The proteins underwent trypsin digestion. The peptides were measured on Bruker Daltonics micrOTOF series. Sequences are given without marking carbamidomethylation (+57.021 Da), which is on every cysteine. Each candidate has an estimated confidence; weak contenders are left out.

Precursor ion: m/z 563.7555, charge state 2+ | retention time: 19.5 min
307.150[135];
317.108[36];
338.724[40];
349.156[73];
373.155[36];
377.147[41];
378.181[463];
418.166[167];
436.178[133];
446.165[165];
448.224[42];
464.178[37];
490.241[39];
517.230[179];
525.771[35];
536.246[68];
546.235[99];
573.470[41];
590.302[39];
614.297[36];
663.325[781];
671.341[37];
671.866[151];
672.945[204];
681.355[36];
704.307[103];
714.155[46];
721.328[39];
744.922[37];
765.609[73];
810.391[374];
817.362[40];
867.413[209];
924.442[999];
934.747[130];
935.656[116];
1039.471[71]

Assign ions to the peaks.
  378.18 y3 +ACK
  663.33 y5 +VW
  810.39 y6 +F
  867.41 y7 +G
  924.44 y8 +G
  1039.47 y9 +D
  317.11 b4
  464.18 b5 +F
  446.17 b5-H2O
  377.15 int(DGGF)
  490.24 int(GFVW)

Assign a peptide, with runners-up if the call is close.
  SDGGFVWACK [almost certain]

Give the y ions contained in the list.
y3, y5, y6, y7, y8 and y9.

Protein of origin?
Isocitrate dehydrogenase [NADP] (Poli38472_003917, A0A8K1FNR6, Pythium oligandrum), residues 281 to 290; number of other genes with the same peptide: 1.

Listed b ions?
b4 and b5.